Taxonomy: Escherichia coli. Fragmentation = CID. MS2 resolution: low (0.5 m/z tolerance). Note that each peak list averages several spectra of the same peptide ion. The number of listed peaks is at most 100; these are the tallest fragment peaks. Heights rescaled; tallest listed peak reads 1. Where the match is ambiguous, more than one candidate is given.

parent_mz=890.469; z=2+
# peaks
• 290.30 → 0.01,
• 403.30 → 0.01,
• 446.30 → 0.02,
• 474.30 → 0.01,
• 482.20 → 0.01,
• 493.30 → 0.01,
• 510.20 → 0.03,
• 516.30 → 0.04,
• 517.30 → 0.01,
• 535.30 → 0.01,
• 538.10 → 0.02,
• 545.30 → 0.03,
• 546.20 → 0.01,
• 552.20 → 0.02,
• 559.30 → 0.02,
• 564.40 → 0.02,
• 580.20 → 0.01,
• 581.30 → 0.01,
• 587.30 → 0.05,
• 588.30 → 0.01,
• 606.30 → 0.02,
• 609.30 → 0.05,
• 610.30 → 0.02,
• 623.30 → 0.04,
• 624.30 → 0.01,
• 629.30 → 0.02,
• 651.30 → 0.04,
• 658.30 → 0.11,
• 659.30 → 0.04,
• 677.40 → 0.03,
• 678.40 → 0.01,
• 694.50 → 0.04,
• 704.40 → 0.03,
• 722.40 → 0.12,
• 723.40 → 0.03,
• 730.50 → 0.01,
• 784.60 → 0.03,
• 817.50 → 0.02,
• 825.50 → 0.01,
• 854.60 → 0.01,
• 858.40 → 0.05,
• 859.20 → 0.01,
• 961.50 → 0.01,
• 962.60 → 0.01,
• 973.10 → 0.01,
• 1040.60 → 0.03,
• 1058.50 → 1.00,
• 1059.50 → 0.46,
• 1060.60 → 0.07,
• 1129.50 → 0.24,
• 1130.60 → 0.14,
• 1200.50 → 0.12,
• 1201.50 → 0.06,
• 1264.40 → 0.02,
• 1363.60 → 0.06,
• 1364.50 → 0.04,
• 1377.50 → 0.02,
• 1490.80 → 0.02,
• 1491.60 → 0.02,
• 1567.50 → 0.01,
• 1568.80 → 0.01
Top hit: IVGM[+15.9949]YAAPSGSTLLIDR (firm, 99%)
Modified residues: oxidation on M4
Explained intensity: 72%
Cleavages seen: 6 of 16
From protein: Constitutive lysine decarboxylase (ldcC, P52095)
Organism: Escherichia coli
Explained peaks: y(4) = 516.30 | y(4) isotope = 517.30 | a(5) = 552.20 | a(6) = 623.30 | b(6) = 651.30 | b(7)-H2O = 704.40 | b(7) = 722.40 | b(7) isotope = 723.40 | y(15)²⁺ = 784.60 | y(10)-H2O = 1040.60 | y(10) = 1058.50 | y(10) isotope = 1059.50 | y(11) = 1129.50 | y(11) isotope = 1130.60 | y(12) = 1200.50 | y(12) isotope = 1201.50 | y(13) = 1363.60 | y(13) isotope = 1364.50